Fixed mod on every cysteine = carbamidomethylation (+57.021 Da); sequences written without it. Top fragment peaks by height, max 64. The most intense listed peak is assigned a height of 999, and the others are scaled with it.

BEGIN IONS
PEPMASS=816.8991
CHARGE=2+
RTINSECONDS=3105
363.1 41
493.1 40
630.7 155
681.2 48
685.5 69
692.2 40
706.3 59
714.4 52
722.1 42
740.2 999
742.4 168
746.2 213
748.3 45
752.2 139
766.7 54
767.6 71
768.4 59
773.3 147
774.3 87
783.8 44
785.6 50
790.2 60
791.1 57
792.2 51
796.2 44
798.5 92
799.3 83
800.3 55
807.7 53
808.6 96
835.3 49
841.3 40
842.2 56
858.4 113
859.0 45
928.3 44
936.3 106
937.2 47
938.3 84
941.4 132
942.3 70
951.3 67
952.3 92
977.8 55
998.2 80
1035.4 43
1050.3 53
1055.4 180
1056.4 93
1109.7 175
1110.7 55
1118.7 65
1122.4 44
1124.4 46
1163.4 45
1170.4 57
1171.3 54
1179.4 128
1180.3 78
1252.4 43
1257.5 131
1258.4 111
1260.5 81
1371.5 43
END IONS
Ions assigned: y3 +TDK 363.1, y7 773.3, y9 +PA 941.4, y11 +GG 1055.4, y12 +N[Deamidated] 1170.4, y13 +S 1257.5, b9-H2O 841.3, b9-NH3 842.2, b10-H2O 938.3, b13-NH3 1252.4, y7 isotope 774.3, y9 isotope 942.3, y11 isotope 1056.4, y13 isotope 1258.4
Top hit: FNISN[Deamidated]GGPAPEAITDK picked at isotope +1, probable, 90%
Modifications: deamidation on N5; Molecular formula: C71H110N18O26; Bonds covered: 6 of 15; Order not shown by the fragments: F1-I3, P8-A9, P10-I13, T14-K16

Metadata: The proteins had been digested by trypsin. Fragmented by CID. Fragments were measured at unit resolution, so match them within 0.5 m/z.